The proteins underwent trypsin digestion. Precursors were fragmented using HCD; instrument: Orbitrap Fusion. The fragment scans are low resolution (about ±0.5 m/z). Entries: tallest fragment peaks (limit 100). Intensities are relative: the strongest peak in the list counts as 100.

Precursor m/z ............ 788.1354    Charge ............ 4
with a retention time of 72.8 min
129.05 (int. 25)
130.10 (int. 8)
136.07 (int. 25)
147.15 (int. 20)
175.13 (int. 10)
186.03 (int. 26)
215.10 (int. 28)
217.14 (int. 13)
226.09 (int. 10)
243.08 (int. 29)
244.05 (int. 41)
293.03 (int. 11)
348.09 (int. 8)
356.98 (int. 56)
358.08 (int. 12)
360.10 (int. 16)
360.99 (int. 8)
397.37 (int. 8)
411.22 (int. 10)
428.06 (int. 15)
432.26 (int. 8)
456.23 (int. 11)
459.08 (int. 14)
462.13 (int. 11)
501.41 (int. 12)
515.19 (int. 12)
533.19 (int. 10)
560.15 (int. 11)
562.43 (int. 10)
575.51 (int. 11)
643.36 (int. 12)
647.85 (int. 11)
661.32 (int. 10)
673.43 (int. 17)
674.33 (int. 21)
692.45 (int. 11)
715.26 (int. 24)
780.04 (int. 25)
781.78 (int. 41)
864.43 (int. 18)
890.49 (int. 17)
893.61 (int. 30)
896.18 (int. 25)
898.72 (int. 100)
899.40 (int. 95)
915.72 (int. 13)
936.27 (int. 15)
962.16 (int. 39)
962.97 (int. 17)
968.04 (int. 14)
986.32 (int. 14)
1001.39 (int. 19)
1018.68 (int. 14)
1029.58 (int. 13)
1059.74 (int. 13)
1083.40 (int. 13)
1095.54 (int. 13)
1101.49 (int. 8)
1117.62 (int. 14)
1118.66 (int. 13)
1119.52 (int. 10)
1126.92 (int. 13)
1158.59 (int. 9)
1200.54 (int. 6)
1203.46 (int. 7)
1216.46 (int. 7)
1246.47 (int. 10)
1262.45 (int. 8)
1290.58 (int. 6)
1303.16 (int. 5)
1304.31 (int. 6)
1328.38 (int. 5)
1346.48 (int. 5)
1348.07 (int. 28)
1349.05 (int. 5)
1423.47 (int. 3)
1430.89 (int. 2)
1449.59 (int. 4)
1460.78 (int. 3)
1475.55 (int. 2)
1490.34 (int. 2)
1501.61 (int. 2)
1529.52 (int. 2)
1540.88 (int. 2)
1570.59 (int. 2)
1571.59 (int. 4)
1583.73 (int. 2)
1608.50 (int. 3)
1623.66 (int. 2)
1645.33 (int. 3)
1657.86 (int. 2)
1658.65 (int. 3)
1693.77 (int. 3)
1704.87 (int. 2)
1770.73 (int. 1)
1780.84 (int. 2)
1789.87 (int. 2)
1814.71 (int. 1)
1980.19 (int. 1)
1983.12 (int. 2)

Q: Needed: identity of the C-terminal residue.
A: K (lysine).

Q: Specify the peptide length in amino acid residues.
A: 30 amino acid residues.

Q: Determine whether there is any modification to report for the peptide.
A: No, none.

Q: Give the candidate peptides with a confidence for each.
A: IENVPFDVTVLHQSPAMAAQHGMVDNGSGK, 0.99

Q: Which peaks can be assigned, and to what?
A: 898.72 (y26+++), 356.98 (b3+), 781.78 (b22+++), 962.16 (y19++), 893.61 (y18++), 243.08 (b2+), 215.10 (a2+), 1348.07 (y26++), 186.03 (y2-H2O+), 129.05 (y1-H2O+), 147.15 (y1+), 1001.39 (y10+), 864.43 (y9+), 1018.68 (y20++), 501.41 (y10++), 358.08 (b3+ M+1), 456.23 (b4+), 560.15 (y6-NH3+), 462.13 (y5+), 348.09 (y4+), 1216.46 (y24-H2O++), 1200.54 (y12+), 1570.59 (y16+), 1657.86 (y17+)

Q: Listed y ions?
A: y1, y4, y5, y9, y10, y12, y16, y17, y18, y19, y20 and y26.

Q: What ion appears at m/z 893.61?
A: m/z 893.61 = y18++; the last 18 residues (QSPAMAAQHGMVDNGSGK), charge 2+.

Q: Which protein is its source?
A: Gelsolin (gsn.L, A0A8J1LI29), residues 400 to 429 (other genes whose proteins hold it: 1).

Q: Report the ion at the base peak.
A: m/z 898.72, ion y26+++, the last 26 residues (PFDVTVLHQSPAMAAQHGMVDNGSGK), charge 3+.